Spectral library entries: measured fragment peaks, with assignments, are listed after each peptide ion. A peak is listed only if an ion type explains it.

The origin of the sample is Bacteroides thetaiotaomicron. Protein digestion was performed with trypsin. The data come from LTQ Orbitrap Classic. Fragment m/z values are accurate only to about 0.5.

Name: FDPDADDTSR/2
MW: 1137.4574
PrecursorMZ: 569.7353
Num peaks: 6
263.11 6 b2
438.83 100 y8^2+
546.32 2 b5
593.31 2 y5
664.38 2 y6
876.45 23 y8
P(correct): 99%

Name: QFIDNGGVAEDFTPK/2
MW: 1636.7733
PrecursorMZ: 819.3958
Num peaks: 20
244.23 3 y2
345.37 3 y3
486.28 3 b4-H2O
492.35 3 y4
607.41 8 y5
714.34 10 b7-H2O
736.35 7 y6
807.45 21 y7
808.45 6 y7 M+1
810.66 100 precursor-H2O^2+
885.37 3 b9-NH3
963.57 5 y9
1020.56 6 y10
1021.49 3 y10 M+1
1249.64 8 y12
1250.67 3 y12 M+1
1276.54 3 b12-NH3
1362.66 4 y13
1363.73 3 y13 M+1
1377.58 4 b13-NH3
P(correct): 99%

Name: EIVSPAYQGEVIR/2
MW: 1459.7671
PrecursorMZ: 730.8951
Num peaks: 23
243.17 5 b2
288.19 4 y2
324.21 4 b3-H2O
342.24 4 b3
387.32 11 y3
411.26 12 b4-H2O
429.29 10 b4
516.85 58 y9^2+
560.42 51 y10^2+
573.41 22 y5
579.26 10 b6-H2O
597.40 10 b6
609.92 32 y11^2+
701.48 27 y6
760.39 5 b7
864.51 21 y7
888.43 8 b8
935.55 6 y8
1032.62 100 y9
1074.42 5 b10
1119.64 60 y10
1218.66 13 y11
1286.69 6 b12
P(correct): 90%